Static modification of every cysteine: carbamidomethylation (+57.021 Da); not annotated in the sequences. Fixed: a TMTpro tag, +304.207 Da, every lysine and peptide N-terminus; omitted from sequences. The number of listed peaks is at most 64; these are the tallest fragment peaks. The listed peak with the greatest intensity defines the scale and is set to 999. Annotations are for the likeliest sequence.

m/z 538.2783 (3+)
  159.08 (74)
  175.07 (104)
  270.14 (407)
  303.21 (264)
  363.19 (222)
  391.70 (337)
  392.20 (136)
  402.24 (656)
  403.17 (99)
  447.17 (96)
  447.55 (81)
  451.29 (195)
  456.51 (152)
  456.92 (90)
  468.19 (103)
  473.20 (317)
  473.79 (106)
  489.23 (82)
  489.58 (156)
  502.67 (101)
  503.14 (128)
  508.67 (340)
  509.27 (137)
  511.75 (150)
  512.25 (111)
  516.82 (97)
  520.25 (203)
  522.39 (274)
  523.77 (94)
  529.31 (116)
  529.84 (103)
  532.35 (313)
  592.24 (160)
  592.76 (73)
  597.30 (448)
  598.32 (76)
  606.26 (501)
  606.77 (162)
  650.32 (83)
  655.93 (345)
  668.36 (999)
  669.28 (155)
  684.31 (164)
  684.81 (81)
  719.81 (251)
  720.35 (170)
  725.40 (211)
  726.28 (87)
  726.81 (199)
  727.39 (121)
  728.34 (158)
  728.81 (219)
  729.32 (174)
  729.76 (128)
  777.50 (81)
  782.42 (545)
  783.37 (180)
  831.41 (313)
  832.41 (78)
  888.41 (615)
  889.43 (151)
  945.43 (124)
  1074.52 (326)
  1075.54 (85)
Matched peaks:
immonium W 159.08
y1 175.07
y4^2 270.14
y2 303.21
y5^2 363.19
y6^2 391.70
y3 402.24
y3 isotope 403.17
b1 468.19
y7^2 473.20
y8^2 508.67
p-H2O^3 532.35
b2 597.30
b2 isotope 598.32
b7^2 606.26
b3-H2O 650.32
b8^2 655.93
b3 668.36
b3 isotope 669.28
b9^2 719.81
y5 725.40
y5 isotope 726.28
y6 782.42
y6 isotope 783.37
b4 831.41
b4 isotope 832.41
b5 888.41
b5 isotope 889.43
y7 945.43
b6 1074.52
b6 isotope 1075.54
ID: YEAYGWHVQR
Match probability: 0.99
PTMs: only the fixed ones; Chemical formula: C69[13C]7H106N18[15N]2O19; Calculated mass: 1611.8119 Da; Mass error: +0.7 ppm; Bond coverage: 9 of 9; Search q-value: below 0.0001; Precursor neutral mass: 1611.813 Da

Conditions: Origin (species): Streptomyces formicae. Recorded for this sample: material: whole-cell biomass; medium: SFM agar; time: 5 days growth. Proteins were digested with trypsin. Spectra were recorded on Orbitrap Eclipse using CID fragmentation. Low-resolution MS/MS; allow 0.5 m/z on fragment masses.